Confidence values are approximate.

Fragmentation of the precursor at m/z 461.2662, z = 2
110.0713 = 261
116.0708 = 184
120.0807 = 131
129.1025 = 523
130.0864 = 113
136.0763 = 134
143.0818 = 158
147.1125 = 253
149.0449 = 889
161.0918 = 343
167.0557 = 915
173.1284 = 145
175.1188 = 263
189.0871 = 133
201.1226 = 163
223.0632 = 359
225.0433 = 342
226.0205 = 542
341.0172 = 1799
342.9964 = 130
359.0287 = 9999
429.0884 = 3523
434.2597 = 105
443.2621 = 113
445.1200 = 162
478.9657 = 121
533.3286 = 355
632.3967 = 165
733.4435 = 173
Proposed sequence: TSTVVSTVK
Posterior probability: 0.90
Modifications: none; Elemental formula: C39H72N10O15; Intensity explained: 10%; Bonds covered: 5 of 8; Measured neutral mass: 920.518 Da; Peptide ends: one end was not made by the enzyme; Residues whose order the peaks leave open: T1-S2, S6-V8
Fragment ions:
y1	147.1125
y4	434.2597
y5	533.3286
y6	632.3967
y7	733.4435
b2	189.0871
y1-H2O	129.1025
y1-NH3	130.0864
a2	161.0918

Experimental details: Digested with trypsin. Measurements were performed with Orbitrap Fusion as the instrument. Fragments with a clear isotope pattern were recalculated as singly charged ions.